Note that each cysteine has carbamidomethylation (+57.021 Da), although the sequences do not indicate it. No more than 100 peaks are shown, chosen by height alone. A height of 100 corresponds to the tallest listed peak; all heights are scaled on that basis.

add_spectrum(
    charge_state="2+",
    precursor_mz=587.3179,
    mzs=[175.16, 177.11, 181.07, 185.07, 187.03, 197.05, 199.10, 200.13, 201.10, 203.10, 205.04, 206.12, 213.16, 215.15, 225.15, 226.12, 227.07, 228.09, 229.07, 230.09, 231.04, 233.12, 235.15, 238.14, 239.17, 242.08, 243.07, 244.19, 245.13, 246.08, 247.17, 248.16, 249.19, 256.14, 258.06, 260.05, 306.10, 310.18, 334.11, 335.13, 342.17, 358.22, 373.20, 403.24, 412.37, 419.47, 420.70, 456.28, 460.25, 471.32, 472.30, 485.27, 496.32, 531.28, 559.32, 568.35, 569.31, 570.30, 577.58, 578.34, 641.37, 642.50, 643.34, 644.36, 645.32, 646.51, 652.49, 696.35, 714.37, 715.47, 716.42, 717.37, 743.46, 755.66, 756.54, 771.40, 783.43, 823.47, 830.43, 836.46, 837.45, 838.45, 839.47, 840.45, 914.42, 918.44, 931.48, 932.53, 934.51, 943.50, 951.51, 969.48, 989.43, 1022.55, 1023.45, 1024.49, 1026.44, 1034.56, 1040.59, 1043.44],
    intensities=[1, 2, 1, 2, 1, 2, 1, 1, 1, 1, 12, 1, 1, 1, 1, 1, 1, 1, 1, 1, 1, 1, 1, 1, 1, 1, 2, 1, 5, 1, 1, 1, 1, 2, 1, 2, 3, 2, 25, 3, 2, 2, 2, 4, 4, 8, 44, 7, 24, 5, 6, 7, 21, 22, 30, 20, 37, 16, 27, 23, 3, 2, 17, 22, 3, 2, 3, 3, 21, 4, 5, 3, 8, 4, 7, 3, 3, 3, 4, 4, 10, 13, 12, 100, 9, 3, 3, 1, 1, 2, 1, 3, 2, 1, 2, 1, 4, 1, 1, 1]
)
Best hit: FGEPVLAGFAR[Label:13C(6)15N(4)]
Probability correct: 0.99
Modifications: a heavy SILAC label on R11
Elemental formula: C49[13C]6H82N10[15N]4O14
Theoretical neutral mass: 1172.6218 Da
Precursor error: -0.4 ppm
Backbone bonds with an ion: 9 of 10
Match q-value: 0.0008
Species: Homo sapiens
Identified fragments: {"205.04": "b2", "256.14": "y2", "306.10": "a3", "334.11": "b3", "420.70": "y8 2+", "460.25": "y4", "485.27": "y9 2+", "531.28": "y5", "643.34": "b6", "644.36": "y6", "645.32": "y6 iso1", "696.35": "b7-H2O", "714.37": "b7", "715.47": "b7 iso1", "743.46": "y7", "771.40": "b8", "823.47": "y8-NH3", "840.45": "y8", "918.44": "b9", "969.48": "y9", "989.43": "b10"}

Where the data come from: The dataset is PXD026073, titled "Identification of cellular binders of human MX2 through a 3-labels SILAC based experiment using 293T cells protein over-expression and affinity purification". The sample was obtained from Homo sapiens. Experimental condition: strain: 293T; material: cell lysate; extract: streptavidin affinity purification. Protein cleavage by trypsin. Tandem mass spectra were obtained on LTQ Orbitrap Velos. Fragment tolerance: 0.5 m/z.